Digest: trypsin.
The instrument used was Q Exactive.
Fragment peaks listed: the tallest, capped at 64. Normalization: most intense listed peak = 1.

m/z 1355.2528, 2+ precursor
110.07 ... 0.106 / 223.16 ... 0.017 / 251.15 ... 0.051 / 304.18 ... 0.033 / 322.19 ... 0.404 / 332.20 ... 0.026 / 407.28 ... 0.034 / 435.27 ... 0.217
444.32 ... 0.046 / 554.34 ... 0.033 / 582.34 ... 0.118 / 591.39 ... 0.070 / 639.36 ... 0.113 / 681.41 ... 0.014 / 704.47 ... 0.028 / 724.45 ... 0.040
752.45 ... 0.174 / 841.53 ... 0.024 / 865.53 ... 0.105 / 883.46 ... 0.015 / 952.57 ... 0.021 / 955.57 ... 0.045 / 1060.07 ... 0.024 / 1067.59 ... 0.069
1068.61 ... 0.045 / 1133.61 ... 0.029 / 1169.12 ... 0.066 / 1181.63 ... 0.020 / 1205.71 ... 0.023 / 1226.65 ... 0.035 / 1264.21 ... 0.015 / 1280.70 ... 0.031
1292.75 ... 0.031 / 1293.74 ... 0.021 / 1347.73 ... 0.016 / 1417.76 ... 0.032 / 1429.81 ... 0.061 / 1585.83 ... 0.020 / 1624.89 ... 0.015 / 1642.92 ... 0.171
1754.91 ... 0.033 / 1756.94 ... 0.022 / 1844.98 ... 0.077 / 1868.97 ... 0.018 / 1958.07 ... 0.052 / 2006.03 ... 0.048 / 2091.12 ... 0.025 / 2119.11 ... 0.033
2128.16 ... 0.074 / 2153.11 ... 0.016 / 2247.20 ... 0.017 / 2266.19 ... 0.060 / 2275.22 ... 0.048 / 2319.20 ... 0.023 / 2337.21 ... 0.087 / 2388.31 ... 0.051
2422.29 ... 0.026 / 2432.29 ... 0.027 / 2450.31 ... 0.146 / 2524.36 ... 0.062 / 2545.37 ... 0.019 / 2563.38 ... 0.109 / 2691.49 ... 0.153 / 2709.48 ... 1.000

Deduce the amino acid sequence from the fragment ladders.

Neutral precursor mass: 2708.491 Da, from m/z 1355.2528 at charge 2+.

y series, C-terminal end first, starting from the mass of water plus a proton (19.018):
y? 444.32: +425.30 = unidentified residues
y? 591.39: +147.07 = F
y? 704.47: +113.08 = L/I
y? 841.53: +137.06 = H
y? 955.57: +114.04 = N
y? 1205.71: +250.14 = a gap (could be H + L/I, in either order)
y? 1292.75: +87.04 = S
y? 1429.81: +137.06 = H
y? 1642.92: +213.11 = a gap (could be G + R, or N + V, in either order)
y? 1844.98: +202.06 = a gap (could be A + M, or C + V, or D + S, in either order)
y? 1958.07: +113.09 = L/I
y? 2128.16: +170.09 = a gap (could be A + V, or G + L/I, in either order)
y? 2275.22: +147.06 = F
y? 2388.31: +113.09 = L/I
MH+ - last y ion: 321.19 = unidentified residues

The b-ion series, read from the N-terminus, with a start of 1.007 (one proton):
b? 322.19: +321.18 = unidentified residues
b? 435.27: +113.08 = L/I
b? 582.34: +147.07 = F
b? 639.36: +57.02 = G
b? 752.45: +113.09 = L/I
b? 865.53: +113.08 = L/I
b? 952.57: +87.04 = S
b? 1067.59: +115.02 = D
b? 1181.63: +114.04 = a gap consistent with N, or G + G
b? 1280.70: +99.07 = V
b? 1417.76: +137.06 = H
b? 1868.97: +451.21 = unidentified residues
b? 2006.03: +137.06 = H
b? 2119.11: +113.08 = L/I
b? 2266.19: +147.08 = F
b? 2337.21: +71.02 = A
b? 2563.38: +226.17 = a gap consistent with L/I + L/I
From the final b ion to the whole peptide (MH+ minus water): 128.11 = K

These singly charged ions give only part of the sequence: <321.18>LFGLLSD<114.04>VHS<250.14>NHLFA<226.17>K. Mass does not tell L from I, so L stands for either.

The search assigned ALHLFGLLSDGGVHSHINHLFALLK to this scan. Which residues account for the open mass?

321.18 = ALH (calculated 321.180)
114.04 = GG (calculated 114.043)
250.14 = HI (calculated 250.143)
226.17 = LL (calculated 226.168)
Peptide mass: 2708.491 Da (calculated).

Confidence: near certain
Identified fragments:
imm H: 110.07
int. LH-CO: 223.16
int. LH: 251.15
b3-H2O+: 304.18
b3+: 322.19
int. LFA: 332.20
a4+: 407.28
b4+: 435.27
y4+: 444.32
a5+: 554.34
b5+: 582.34
y5+: 591.39
b6+: 639.36
y6+: 704.47
a7+: 724.45
b7+: 752.45
y7+: 841.53
b8+: 865.53
b9+: 952.57
y8+: 955.57
b20++: 1060.07
b10+: 1067.59
b21++: 1133.61
b22++: 1169.12
b12+: 1181.63
y10+: 1205.71
b13+: 1280.70
y11+: 1292.75
b14+: 1417.76
y12+: 1429.81
y15-H2O+: 1624.89
y15+: 1642.92
b17+: 1754.91
y17+: 1844.98
b18+: 1868.97
y18+: 1958.07
b19+: 2006.03
a20+: 2091.12
b20+: 2119.11
y20+: 2128.16
b21+: 2266.19
y21+: 2275.22
b22-H2O+: 2319.20
b22+: 2337.21
y22+: 2388.31
b23-H2O+: 2432.29
b23+: 2450.31
b24-H2O+: 2545.37
b24+: 2563.38
parent+: 2709.48